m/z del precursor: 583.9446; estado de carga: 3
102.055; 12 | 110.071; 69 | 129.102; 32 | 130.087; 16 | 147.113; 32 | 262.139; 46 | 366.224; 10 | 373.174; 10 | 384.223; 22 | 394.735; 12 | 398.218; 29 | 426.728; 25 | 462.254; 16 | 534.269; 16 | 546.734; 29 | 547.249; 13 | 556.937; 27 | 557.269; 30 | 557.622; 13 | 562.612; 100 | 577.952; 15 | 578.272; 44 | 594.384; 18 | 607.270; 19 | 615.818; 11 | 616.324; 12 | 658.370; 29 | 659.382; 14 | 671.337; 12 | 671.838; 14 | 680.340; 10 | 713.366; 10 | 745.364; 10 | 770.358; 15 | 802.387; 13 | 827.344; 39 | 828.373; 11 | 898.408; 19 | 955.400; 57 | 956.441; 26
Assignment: QM(ox)RIIHGAGYSEEDK, firm
Elemental formula: C73H116N22O26S; Protein match: Guanine nucleotide-binding protein subunit alpha-11 (GNA11, P29992); Position in protein: 58-72; Neutral mass: 1748.812 Da
Fragment assignments: 562.612 is p-64(3+) | 110.071 is imm H | 955.400 is y9 | 262.139 is y2 | 578.272 is p-17(3+) | 827.344 is y7 | 147.113 is y1 | 129.102 is y1-18 | 398.218 is b6(2+) | 546.734 is y10(2+) | 658.370 is b5 | 426.728 is b7(2+) | 130.087 is y1-17 | 462.254 is b8(2+) | 802.387 is y14-18(2+) | 102.055 is imm E | 373.174 is y3-18

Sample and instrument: Source species: Homo sapiens. Digestion: trypsin. Tandem mass spectra were obtained by HCD.